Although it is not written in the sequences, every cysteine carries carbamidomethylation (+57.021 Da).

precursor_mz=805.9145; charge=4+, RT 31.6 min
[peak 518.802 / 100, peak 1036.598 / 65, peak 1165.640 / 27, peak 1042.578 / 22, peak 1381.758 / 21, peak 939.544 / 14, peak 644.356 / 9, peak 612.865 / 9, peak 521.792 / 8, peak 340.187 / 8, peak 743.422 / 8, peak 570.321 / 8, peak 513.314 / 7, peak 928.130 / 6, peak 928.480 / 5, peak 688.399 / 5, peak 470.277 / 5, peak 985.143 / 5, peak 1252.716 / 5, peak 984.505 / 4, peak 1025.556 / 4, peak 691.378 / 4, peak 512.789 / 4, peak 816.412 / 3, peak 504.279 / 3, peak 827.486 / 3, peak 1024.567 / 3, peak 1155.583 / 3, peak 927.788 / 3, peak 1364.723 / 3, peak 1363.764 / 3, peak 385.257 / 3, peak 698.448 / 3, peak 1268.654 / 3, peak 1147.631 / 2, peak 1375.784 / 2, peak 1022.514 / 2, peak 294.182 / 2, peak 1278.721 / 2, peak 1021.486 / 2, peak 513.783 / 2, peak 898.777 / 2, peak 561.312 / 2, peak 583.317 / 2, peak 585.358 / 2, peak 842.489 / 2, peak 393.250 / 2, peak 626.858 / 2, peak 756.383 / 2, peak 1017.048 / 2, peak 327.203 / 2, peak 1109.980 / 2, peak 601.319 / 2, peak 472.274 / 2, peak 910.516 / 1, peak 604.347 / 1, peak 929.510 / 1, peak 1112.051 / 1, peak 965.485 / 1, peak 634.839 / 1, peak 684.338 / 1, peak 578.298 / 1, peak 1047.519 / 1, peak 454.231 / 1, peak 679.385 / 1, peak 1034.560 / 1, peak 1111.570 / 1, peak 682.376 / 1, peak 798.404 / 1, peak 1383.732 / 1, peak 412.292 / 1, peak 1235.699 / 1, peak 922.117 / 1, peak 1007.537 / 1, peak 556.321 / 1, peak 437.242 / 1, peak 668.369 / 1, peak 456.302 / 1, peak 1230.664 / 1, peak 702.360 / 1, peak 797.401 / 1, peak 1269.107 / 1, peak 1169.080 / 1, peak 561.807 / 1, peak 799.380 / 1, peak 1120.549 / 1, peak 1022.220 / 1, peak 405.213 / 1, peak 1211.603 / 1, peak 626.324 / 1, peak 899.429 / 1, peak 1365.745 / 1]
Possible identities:
* GVLGLSSANSLEFNEHTPHPVVTLMESQVK, 90%
Formula: C141H226N38O46S; Calculated monoisotopic mass: 3219.6234 Da; Error: +1.7 ppm; Backbone bonds with an ion: 9 of 29; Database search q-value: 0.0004; Protein's organism: Myxococcus xanthus; Observed mass: 3219.629 Da
Assigned peaks:
  327.203 b4
  898.777 y24+++
  927.788 y25+++
  928.130 y25+++ isotope
  965.485 y26+++
  984.505 y27+++
  1034.560 y9
  1111.570 y19++
  1211.603 y21++
  1230.664 y11
  1268.654 y22++
Likely co-fragmented peptide: LIKTELETNPIEPPVVMGAPLR (3+), giving y3 385.257, y5 513.314, b5 585.358, y6 644.356, b6 698.448, y7 743.422, b7 827.486, y8 842.489, y9 939.544, y10 1036.598, b9 1042.578, y11 1165.640, b11 1252.716, y12 1278.721, y13 1375.784, b12 1381.758

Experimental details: The analysed material came from Myxococcus xanthus DK 1622. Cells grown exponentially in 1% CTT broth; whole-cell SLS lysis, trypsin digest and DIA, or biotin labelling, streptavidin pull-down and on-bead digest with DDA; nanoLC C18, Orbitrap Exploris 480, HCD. Conditions of this sample: strain: DK1622 background; material: cells. enzyme=trypsin. Setup: Orbitrap Exploris 480, HCD.